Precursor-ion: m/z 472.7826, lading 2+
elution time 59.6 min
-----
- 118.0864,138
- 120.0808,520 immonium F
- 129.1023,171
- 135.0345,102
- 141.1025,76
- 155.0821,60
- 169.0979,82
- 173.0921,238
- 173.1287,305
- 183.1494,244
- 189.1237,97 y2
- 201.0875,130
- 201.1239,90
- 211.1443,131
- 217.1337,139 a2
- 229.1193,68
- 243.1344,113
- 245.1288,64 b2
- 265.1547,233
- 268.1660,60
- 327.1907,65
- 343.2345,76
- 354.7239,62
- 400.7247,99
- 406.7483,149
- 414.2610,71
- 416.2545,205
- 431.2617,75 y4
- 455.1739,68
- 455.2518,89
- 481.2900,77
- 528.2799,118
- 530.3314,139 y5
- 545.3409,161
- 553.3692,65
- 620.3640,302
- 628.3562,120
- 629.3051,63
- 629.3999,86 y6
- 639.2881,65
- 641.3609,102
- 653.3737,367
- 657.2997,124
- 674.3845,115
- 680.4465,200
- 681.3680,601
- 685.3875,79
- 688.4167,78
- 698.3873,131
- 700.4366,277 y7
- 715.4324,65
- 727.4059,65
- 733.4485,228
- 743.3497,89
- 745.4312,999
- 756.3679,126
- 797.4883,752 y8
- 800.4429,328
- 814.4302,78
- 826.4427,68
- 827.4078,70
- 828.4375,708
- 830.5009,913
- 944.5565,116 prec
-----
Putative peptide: FPAVVKNVA
Confidence: very high, 99%
Mods: none
Elemental formula: C45H73N11O11
Monoisotopic mass: 943.5491 Da
Share of listed intensity explained: 19%
Bonds covered: 6 of 8
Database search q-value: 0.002
Neutral mass: 943.551 Da
Stretches of unproven order: K6-N7, V8-A9

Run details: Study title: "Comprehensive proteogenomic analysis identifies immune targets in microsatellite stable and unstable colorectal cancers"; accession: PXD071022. Derived from Homo sapiens. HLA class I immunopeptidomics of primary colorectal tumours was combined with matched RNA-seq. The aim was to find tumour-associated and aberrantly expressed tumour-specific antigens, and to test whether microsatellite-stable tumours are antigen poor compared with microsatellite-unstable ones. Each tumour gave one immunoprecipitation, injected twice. Sample details: material: primary tumor tissue (large intestine); clinical group: mucinous adenocarcinoma; extract: HLA class I peptides (W6/32 immunoprecipitation). Data were acquired on peptides that had not been treated with a protease. Spectra from Orbitrap Ascend.